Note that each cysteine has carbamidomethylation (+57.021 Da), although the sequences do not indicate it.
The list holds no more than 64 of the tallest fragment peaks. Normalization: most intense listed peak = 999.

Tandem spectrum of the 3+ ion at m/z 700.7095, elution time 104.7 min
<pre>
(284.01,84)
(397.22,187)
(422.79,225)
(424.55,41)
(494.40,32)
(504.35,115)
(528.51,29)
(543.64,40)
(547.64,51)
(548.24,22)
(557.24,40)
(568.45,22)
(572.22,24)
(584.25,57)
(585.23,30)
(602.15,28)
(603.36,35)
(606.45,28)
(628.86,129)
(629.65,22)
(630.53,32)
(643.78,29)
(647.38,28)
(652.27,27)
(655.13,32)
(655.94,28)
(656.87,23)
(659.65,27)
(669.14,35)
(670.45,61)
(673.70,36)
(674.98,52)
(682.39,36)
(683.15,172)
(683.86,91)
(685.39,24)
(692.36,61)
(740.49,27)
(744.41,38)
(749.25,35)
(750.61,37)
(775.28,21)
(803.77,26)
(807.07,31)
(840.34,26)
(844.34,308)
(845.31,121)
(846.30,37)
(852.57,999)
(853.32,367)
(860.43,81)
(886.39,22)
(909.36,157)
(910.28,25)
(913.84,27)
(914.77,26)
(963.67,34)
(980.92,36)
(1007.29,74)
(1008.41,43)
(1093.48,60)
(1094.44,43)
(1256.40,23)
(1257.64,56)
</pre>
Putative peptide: GIILPPPYEIYPYYFVR (good)
Chemical formula: C107H150N20O24
Calculated mass: 2099.1132 Da
Mass error: -3.1 ppm
Share of listed intensity explained: 56%
Bond coverage: 8 of 16
Stretches of unproven order: G1-I3, P6-I10, P12-Y13, V16-R17
Assigned peaks: 284.01 b3 | 397.22 b4 | 422.79 y6++ | 504.35 y7++ | 584.25 y4 | 628.86 b11++ | 803.77 y12++ | 840.34 b14++ | 844.34 y6 | 845.31 y6 isotope | 852.57 y13++ | 909.36 y14++ | 913.84 b15++ | 1007.29 y7 | 1008.41 y7 isotope | 1093.48 b10 | 1094.44 b10 isotope

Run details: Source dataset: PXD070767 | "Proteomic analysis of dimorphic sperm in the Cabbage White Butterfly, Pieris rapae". Biological source: Pieris rapae rapae. Recorded for this sample: health: wild-caught adult male. Protease: trypsin. Fragment spectra were generated by CID and measured on Orbitrap Fusion Lumos. Fragment masses are of low resolution, good to about 0.5 m/z.